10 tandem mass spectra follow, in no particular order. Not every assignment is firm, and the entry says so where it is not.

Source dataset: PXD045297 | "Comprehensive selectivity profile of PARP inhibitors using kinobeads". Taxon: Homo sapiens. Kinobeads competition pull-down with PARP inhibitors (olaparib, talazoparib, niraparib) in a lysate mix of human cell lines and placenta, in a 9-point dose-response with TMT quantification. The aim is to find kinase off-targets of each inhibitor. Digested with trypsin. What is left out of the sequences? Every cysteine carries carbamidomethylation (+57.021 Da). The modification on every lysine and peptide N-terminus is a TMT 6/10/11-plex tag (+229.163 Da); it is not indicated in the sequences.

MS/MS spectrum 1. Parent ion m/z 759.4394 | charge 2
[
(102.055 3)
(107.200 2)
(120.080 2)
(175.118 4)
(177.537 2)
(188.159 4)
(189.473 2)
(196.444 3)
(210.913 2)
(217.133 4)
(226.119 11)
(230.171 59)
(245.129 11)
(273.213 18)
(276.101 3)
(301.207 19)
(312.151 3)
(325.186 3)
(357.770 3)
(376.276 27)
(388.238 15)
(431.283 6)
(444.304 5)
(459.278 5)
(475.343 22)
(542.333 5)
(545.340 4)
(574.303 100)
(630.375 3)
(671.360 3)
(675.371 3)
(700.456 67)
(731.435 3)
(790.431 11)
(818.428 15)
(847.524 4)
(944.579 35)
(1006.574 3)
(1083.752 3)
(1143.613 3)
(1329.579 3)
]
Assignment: ASADPFPQVK (99%)
Formula: C64[13C]8H114N14[15N]2O19; Share of listed intensity explained: 87%
Annotation: immonium F at 120.080, int. PF-CO at 217.133, int. PQ at 226.119, cleaved tag at 230.171, int. PF at 245.129, a1 at 273.213, b1 at 301.207, int. PQV at 325.186, y1 at 376.276, b2 at 388.238, a3 at 431.283, b3 at 459.278, y2 at 475.343, b4 at 574.303, b5 at 671.360, y4 at 700.456, a6 at 790.431, b6 at 818.428, y5 at 847.524, y6 at 944.579

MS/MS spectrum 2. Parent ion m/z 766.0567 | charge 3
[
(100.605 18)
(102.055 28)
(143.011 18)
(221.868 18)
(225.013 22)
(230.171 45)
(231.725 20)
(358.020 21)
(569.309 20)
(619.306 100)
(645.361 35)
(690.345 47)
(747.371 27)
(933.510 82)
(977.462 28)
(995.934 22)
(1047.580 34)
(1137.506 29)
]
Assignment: GESPVDYDGGRTRSDIVSR isolated at M+1 (50%)
Annotation: immonium E at 102.055, cleaved tag at 230.171, y8 at 933.510, b7 at 977.462

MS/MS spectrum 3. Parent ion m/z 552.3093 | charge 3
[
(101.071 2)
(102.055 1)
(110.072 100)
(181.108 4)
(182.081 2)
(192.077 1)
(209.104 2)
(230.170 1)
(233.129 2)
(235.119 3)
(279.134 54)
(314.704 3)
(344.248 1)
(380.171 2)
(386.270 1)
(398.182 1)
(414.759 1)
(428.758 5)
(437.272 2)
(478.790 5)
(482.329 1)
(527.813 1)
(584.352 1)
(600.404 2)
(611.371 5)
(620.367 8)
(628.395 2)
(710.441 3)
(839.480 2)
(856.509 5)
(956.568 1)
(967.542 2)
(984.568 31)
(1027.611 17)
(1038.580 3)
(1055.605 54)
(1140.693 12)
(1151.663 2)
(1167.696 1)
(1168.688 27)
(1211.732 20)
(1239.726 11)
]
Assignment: RIEVEQALAHPY (99%)
Formula: C72[13C]4H120N19[15N]O21; Share of listed intensity explained: 95%; Source protein: Mitogen-activated protein kinase 1 (MAPK1, P28482); Position in protein: 301-312; Protein's organism: Homo sapiens
Annotation: immonium Q at 101.071, immonium E at 102.055, immonium H at 110.072, int. AH-CO at 181.108, y1 at 182.081, int. AH at 209.104, cleaved tag at 230.170, int. HP at 235.119, y2 at 279.134, b3^2 at 314.704, b1 at 386.270, y3-H2O at 398.182, b5^2 at 428.758, b2-NH3 at 482.329, a3 at 600.404, b3-NH3 at 611.371, b9^2 at 620.367, b3 at 628.395, b4-NH3 at 710.441, b5-NH3 at 839.480, b5 at 856.509, a6 at 956.568, b6-NH3 at 967.542, b6 at 984.568, a7 at 1027.611, b7-NH3 at 1038.580, b7 at 1055.605, a8 at 1140.693, b8-NH3 at 1151.663, b8 at 1168.688, a9 at 1211.732, b9 at 1239.726

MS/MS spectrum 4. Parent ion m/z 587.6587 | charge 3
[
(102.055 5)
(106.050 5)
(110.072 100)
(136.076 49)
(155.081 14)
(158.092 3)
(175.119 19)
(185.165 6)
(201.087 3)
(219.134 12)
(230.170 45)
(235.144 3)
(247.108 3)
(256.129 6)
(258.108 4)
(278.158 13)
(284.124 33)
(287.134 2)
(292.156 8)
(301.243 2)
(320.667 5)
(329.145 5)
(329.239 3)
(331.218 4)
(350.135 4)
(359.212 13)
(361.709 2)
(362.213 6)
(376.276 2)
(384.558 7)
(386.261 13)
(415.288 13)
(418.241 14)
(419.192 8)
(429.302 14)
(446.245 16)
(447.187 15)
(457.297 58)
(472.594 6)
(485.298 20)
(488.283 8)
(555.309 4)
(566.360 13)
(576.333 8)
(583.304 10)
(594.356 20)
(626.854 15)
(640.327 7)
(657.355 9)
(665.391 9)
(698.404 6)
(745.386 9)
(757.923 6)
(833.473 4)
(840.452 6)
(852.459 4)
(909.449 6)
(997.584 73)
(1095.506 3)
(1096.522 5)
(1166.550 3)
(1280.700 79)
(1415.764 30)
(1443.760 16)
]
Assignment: ESHGKPGEYVLS (99%)
Formula: C73[13C]8H127N17[15N]2O24; Share of listed intensity explained: 62%; Source protein: Tyrosine-protein kinase Fer (FER, P16591); Position in protein: 484-495; Protein's organism: Homo sapiens
Annotation: immonium E at 102.055, y1 at 106.050, immonium H at 110.072, immonium Y at 136.076, int. PG at 155.081, y2 at 219.134, cleaved tag at 230.170, int. PGE at 284.124, b3^2 at 292.156, b4^2 at 320.667, a1 at 331.218, int. GEY at 350.135, b1 at 359.212, int. GK at 415.288, b2 at 446.245, int. PGEY at 447.187, a3 at 555.309, b7^2 at 576.333, b3 at 583.304, b4 at 640.327, b5 at 997.584, b8 at 1280.700, a9 at 1415.764, b9 at 1443.760

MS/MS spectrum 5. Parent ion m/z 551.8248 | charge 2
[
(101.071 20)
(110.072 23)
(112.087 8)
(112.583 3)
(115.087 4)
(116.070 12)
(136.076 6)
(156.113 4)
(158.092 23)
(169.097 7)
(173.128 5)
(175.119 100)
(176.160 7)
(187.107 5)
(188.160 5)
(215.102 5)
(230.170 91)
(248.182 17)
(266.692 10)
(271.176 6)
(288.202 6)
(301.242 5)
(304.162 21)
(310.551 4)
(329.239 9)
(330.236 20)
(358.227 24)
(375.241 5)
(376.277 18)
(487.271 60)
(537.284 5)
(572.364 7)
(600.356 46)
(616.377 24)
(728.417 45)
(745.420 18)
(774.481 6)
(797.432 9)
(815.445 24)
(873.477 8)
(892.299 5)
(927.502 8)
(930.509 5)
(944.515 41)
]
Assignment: QELQSIR (99%)
Formula: C44[13C]4H84N13[15N]O15; Share of listed intensity explained: 68%; Source protein: Tyrosine-protein kinase Fes/Fps (FES, P07332); Position in protein: 812-818; Protein's organism: Homo sapiens
Annotation: immonium Q at 101.071, immonium R-NH3 at 112.087, y1-NH3 at 158.092, y1 at 175.119, cleaved tag at 230.170, y2-NH3 at 271.176, y2 at 288.202, a1 at 330.236, b1 at 358.227, b2 at 487.271, a3 at 572.364, b3 at 600.356, y5 at 616.377, b4 at 728.417, y6 at 745.420, b5-H2O at 797.432, b5 at 815.445

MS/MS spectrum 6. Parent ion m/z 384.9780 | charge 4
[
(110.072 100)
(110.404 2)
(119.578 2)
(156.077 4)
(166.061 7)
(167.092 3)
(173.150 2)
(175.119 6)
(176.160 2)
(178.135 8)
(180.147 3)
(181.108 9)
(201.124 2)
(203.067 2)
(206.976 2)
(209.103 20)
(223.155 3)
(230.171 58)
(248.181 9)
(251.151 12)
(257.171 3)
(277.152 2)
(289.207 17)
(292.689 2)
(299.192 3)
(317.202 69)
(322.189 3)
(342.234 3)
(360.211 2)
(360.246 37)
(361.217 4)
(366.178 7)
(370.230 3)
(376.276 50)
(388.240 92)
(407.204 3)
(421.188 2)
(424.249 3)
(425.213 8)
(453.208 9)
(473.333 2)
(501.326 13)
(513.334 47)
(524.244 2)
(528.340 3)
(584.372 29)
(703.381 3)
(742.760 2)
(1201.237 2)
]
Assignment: SALSDLHAHK (99%)
Formula: C62[13C]8H115N17[15N]2O19; Share of listed intensity explained: 87%; Source protein: Hemoglobin subunit alpha (HBA1, P69905); Position in protein: 82-91; Protein's organism: Homo sapiens
Annotation: immonium H at 110.072, int. HA-CO at 181.108, int. LS at 201.124, int. SD at 203.067, int. HA at 209.103, int. LH-CO at 223.155, cleaved tag at 230.171, int. LH at 251.151, y2^2 at 257.171, a1 at 289.207, y3^2 at 292.689, b1 at 317.202, int. LHA at 322.189, a2 at 360.246, y4^2 at 361.217, int. DLH at 366.178, b2-H2O at 370.230, y1 at 376.276, b2 at 388.240, int. SDLH at 453.208, a3 at 473.333, b3 at 501.326, y2 at 513.334, y3 at 584.372, b5 at 703.381

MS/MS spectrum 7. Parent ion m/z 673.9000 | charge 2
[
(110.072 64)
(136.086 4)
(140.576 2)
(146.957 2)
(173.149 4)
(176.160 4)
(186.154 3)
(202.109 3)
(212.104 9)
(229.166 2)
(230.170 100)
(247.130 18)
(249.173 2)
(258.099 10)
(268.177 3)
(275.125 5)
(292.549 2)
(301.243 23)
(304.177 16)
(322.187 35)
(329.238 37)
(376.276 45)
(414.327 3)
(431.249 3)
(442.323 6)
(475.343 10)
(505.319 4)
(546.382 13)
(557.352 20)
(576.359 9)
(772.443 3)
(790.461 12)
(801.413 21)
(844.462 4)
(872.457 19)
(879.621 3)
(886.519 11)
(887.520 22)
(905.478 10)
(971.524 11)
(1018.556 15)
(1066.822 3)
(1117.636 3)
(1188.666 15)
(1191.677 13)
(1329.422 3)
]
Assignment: VIDDEAVK (99%)
Formula: C54[13C]8H105N11[15N]2O19; Share of listed intensity explained: 54%; Source protein: 5'-AMP-activated protein kinase catalytic subunit alpha-2 (PRKAA2, P54646); Position in protein: 287-294; Protein's organism: Homo sapiens
Annotation: cleaved tag at 230.170, a1 at 301.243, b1 at 329.238, y1 at 376.276, a2 at 414.327, b2 at 442.323, y2 at 475.343, y3 at 546.382, b3 at 557.352, y5-H2O at 772.443, b5 at 801.413, a6 at 844.462, b6 at 872.457, y6 at 905.478, b7 at 971.524, y7 at 1018.556

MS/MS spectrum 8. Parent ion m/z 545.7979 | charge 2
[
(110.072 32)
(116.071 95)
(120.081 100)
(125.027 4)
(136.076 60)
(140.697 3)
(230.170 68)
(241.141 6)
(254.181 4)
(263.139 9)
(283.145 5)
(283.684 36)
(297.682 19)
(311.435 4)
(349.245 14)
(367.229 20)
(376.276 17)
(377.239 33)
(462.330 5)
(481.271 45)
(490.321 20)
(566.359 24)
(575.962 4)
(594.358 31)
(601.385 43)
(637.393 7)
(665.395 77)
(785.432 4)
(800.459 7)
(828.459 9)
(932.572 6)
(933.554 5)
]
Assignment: HNIAYFP (99%)
Formula: C50[13C]4H76N11[15N]O12; Share of listed intensity explained: 71%; Source protein: Isochorismatase domain-containing protein 2 (ISOC2, Q96AB3); Position in protein: 29-35; Protein's organism: Homo sapiens
Annotation: immonium H at 110.072, y1 at 116.071, immonium F at 120.081, immonium Y at 136.076, cleaved tag at 230.170, y2 at 263.139, b1 at 367.229, b2 at 481.271, a3 at 566.359, b3 at 594.358, b4 at 665.395, a5 at 800.459, b5 at 828.459

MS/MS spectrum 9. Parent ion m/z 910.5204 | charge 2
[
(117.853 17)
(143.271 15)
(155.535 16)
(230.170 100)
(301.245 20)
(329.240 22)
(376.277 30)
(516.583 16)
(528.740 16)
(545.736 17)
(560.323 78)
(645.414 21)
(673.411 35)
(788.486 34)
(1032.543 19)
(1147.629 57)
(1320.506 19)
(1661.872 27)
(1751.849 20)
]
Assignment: VSGSLPFDGQNLK (90%)
Formula: C76[13C]8H136N18[15N]2O24; Share of listed intensity explained: 69%
Annotation: cleaved tag at 230.170, a1 at 301.245, b1 at 329.240, y1 at 376.277, b4 at 560.323, a5 at 645.414, b5 at 673.411, y5 at 788.486, y8 at 1147.629

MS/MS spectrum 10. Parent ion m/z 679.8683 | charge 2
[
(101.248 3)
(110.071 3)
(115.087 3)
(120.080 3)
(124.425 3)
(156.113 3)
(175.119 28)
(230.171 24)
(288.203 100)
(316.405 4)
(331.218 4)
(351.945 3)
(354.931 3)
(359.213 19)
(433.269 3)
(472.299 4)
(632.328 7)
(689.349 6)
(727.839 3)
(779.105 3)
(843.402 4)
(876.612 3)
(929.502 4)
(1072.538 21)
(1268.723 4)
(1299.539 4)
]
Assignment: EICGPGIDIR (99%)
Formula: C55[13C]4H100N15[15N]O18S; Share of listed intensity explained: 71%; Source protein: Insulin-like growth factor 1 receptor (IGF1R, P08069); Position in protein: 31-40; Protein's organism: Homo sapiens
Annotation: y1 at 175.119, cleaved tag at 230.171, y2 at 288.203, a1 at 331.218, b1 at 359.213, b2 at 472.299, b3 at 632.328, b4 at 689.349